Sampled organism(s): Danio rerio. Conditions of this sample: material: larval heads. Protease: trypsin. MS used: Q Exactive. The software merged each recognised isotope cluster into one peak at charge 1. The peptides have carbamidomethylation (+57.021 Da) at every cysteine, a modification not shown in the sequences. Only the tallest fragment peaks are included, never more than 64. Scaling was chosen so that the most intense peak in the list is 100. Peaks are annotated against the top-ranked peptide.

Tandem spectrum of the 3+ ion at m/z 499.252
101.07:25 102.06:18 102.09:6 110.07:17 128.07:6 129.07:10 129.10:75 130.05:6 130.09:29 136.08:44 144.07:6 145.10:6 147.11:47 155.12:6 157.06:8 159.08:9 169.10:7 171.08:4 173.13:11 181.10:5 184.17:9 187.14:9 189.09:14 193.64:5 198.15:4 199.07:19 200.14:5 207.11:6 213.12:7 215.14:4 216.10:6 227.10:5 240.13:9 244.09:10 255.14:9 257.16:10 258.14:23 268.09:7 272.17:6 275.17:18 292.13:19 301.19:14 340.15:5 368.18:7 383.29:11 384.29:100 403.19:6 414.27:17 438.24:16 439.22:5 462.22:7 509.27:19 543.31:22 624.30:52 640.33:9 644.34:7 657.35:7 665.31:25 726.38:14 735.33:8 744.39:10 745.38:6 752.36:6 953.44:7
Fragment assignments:
- 147.11: y1+
- 275.17: y2+
- 438.24: y3+
- 509.27: y4+
- 624.30: y5+
- 752.36: y6+
- 953.44: y8+
- 200.14: b2+
- 301.19: b3+
- 414.27: b4+
- 543.31: b5+
- 657.35: b6+
- 744.39: b7+
- 129.10: y1-H2O+
- 130.09: y1-NH3+
- 257.16: y2-H2O+
- 258.14: y2-NH3+
- 735.33: y6-NH3+
- 368.18: y6-NH3++
- 640.33: b6-NH3+
- 726.38: b7-H2O+
- 187.14: int TI-CO
- 215.14: int TI
- 216.10: int SQ
- 244.09: int EN
- 292.13: int YQ
- 101.07: immonium Q
- 102.06: immonium E
- 136.08: immonium Y
Matches:
  KATIENSQDAYQK	very strong
PTMs: none | Calculated mass: 1494.7314 Da | Cleavages seen: 11 of 12 | Protein's organism: Danio rerio